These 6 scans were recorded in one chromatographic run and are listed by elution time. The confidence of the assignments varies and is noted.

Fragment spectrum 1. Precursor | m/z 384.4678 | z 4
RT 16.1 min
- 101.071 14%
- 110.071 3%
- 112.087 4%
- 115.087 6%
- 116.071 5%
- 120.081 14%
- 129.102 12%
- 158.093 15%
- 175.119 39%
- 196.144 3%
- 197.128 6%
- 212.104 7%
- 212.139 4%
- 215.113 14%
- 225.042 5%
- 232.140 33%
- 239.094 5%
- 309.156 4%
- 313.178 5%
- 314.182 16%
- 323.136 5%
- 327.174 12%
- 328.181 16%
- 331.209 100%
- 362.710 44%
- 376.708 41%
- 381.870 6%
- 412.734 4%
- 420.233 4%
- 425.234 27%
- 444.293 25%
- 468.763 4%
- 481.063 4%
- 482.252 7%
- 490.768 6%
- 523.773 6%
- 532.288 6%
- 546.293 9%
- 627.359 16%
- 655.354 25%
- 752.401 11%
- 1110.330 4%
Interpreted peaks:
y1 +R: 175.119
y2 +G: 232.140
y3 +V: 331.209
y4 +I: 444.293
b5: 655.354
b5++: 328.181
b6 +P: 752.401
b6++: 376.708
b7++ +P: 425.234
b8++ +N: 482.252
y1-NH3: 158.093
y2-NH3: 215.113
y3-NH3: 314.182
a5: 627.359
internal VP: 197.128
internal PN: 212.104
internal PPN: 309.156
Imm-Q: 101.071
Imm-H: 110.071
Imm-R-NH3: 112.087
Imm-F: 120.081
Proposed peptide: FKHE(me)VPPNQIVGR
Est. probability: 85%
Modifications: methylation on E4; Share of listed intensity explained: 73%; From protein: Putative ATP-dependent RNA helicase DHX57 (DHX57, Q6P158)

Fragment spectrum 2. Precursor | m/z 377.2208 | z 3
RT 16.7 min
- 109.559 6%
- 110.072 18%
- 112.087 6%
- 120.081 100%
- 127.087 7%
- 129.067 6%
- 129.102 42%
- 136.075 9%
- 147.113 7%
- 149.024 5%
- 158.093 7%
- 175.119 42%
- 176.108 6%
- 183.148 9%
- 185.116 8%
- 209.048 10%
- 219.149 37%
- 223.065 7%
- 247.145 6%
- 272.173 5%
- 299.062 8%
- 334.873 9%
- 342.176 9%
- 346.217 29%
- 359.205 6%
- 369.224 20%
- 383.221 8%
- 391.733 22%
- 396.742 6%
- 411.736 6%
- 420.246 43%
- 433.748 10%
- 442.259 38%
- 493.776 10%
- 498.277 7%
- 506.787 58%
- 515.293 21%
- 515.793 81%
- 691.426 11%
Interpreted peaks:
y1 +R: 175.119
y3 +PS: 359.205
y5 +GV: 515.293
y7++ +PR(me): 391.733
y8++ +T: 442.259
y9++ +F: 515.793
b2 +VF: 247.145
y1-NH3: 158.093
y3-NH3: 342.176
y7-NH3++: 383.221
y8-NH3++: 433.748
y9-H2O++: 506.787
a2: 219.149
internal TPR(me): 369.224
Imm-R-NH3: 112.087
Imm-F: 120.081
Proposed peptide: VFTPR(me)GVPSR
Est. probability: 85%
Modifications: methylation on R5; Share of listed intensity explained: 63%; From protein: Protein PRRC2A (PRRC2A, P48634)

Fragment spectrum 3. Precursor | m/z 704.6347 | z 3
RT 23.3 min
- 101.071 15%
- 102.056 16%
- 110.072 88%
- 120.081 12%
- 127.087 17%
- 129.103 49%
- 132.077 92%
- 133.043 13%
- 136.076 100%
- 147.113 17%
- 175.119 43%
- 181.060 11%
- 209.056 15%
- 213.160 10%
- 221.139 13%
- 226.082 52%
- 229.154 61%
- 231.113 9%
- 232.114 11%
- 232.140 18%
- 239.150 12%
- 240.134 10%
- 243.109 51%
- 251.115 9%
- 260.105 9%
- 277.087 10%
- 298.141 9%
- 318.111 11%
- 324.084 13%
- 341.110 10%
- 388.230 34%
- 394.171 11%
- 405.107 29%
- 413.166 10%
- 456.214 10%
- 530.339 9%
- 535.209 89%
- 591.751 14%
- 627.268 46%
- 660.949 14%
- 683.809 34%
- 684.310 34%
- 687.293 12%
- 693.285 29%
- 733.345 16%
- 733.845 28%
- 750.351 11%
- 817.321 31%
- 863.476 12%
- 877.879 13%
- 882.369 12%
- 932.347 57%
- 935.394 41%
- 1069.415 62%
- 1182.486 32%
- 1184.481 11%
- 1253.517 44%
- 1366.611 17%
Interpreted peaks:
y1 +R: 175.119
y3 +VN: 388.230
y7: 817.321
y8 +D: 932.347
y9 +H: 1069.415
y9++: 535.209
y10 +L: 1182.486
y10++: 591.751
y11 +A: 1253.517
y11++: 627.268
y12 +I: 1366.611
y12++: 683.809
y13++ +V: 733.345
y15++ +EC(cam): 877.879
y16++ +D: 935.394
b2 +NQ: 243.109
b2-NH3: 226.082
b3-NH3: 341.110
internal VI: 213.160
internal C(cam)V: 260.105
internal DEC(cam): 405.107
Imm-Q: 101.071
Imm-E: 102.056
Imm-H: 110.072
Imm-C(cam): 133.043
y12++ isotope: 684.310
y13++ isotope: 733.845
Proposed peptide: NQDEC(cam)VIALHDC(cam)N(-nh3)GDVNR
Est. probability: 70%

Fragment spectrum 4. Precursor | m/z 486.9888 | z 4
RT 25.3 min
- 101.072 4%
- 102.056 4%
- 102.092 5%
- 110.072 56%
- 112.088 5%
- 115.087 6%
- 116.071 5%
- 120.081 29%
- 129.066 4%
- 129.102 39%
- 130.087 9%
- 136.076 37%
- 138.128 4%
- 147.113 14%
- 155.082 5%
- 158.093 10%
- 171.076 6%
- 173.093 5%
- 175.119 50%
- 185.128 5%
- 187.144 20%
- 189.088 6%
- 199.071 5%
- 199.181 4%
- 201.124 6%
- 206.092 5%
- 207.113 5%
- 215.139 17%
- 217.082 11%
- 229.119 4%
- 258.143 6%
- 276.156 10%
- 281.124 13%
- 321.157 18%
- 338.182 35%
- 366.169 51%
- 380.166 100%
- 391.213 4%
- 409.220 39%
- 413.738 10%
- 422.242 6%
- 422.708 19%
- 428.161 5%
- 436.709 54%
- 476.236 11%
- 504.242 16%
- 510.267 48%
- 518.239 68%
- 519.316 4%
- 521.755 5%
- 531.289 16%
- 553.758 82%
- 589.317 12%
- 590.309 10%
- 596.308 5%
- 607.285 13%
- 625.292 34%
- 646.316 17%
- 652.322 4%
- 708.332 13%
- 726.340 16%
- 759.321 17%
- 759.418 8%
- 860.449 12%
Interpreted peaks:
y1 +R: 175.119
y2 +Y: 338.182
y3 +A: 409.220
y4 +T: 510.267
y5 +D: 625.292
y6 +T: 726.340
b2 +HE(me): 281.124
b3 +M(ox): 428.161
b6 +PPH: 759.321
b6++: 380.166
b7++ +I: 436.709
b8++ +Y: 518.239
b9++ +A: 553.758
y1-NH3: 158.093
y2-NH3: 321.157
y5-H2O: 607.285
y6-H2O: 708.332
internal TA-H2O: 155.082
internal TA: 173.093
internal AI: 185.128
internal IT-CO: 187.144
internal TD-CO: 189.088
internal TD-H2O: 199.071
internal IT: 215.139
internal TD: 217.082
Imm-H: 110.072
Imm-R-NH3: 112.088
Imm-Y: 136.076
Proposed peptide: HE(me)M(ox)PPHIYAITDTAYR
Est. probability: 90%
Modifications: methylation on E2 and oxidation on M3; Share of listed intensity explained: 67%; From protein: Myosin-9 (MYH9, P35579)

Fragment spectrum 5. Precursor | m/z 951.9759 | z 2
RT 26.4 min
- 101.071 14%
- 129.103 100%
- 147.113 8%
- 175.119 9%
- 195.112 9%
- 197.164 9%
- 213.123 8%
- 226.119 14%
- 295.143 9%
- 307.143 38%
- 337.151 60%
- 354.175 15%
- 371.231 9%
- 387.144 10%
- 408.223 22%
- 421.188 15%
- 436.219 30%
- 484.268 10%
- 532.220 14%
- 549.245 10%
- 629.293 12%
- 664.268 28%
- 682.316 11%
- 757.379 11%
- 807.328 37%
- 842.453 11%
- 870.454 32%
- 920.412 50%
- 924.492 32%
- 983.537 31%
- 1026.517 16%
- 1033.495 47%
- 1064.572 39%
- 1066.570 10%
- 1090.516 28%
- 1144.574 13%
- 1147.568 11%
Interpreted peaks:
y1 +K: 147.113
y2 +C(cam): 307.143
y3 +N: 421.188
y4 +Q: 549.245
y5 +D: 664.268
y6 +E(me): 807.328
y7 +L: 920.412
y8 +I: 1033.495
b3 +KLE: 371.231
b6 +EEQ: 757.379
b7 +I: 870.454
b8 +I: 983.537
y1-H2O: 129.103
y4-NH3: 532.220
Imm-Q: 101.071
Proposed peptide: KLEEEQIILE(me)DQNC(cam)K
Est. probability: 90%
Modifications: methylation on E10 and carbamidomethylation on C14; Share of listed intensity explained: 53%; From protein: Myosin-9 (MYH9, P35579)

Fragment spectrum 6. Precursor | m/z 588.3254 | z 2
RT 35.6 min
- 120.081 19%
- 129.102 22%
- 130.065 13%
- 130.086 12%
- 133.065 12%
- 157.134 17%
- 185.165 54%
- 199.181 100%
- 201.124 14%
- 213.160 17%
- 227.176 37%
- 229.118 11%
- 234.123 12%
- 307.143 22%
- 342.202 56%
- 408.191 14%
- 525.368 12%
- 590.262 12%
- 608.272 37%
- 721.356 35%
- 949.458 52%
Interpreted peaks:
y2 +C(cam)K: 307.143
y3 +T: 408.191
y5 +GE(me): 608.272
y6 +L: 721.356
y8 +DI: 949.458
b2 +IL: 227.176
b3 +D: 342.202
y1-H2O: 129.102
y1-NH3: 130.086
y5-H2O: 590.262
a2: 199.181
internal LD-CO: 201.124
internal LD: 229.118
Proposed peptide: ILDILGE(me)TC(cam)K
Est. probability: 90%
Modifications: methylation on E7 and carbamidomethylation on C9; Share of listed intensity explained: 73%

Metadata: The origin of the sample is Homo sapiens. Recorded for this sample: strain: 5-8F nasopharyngeal carcinoma cell line; material: cell lysate; health: nasopharyngeal carcinoma; extract: anti-EphA2 co-immunoprecipitate, SDS-PAGE in-gel tryptic digest. Enzymatic digestion was performed using trypsin. Setup: Q Exactive, HCD.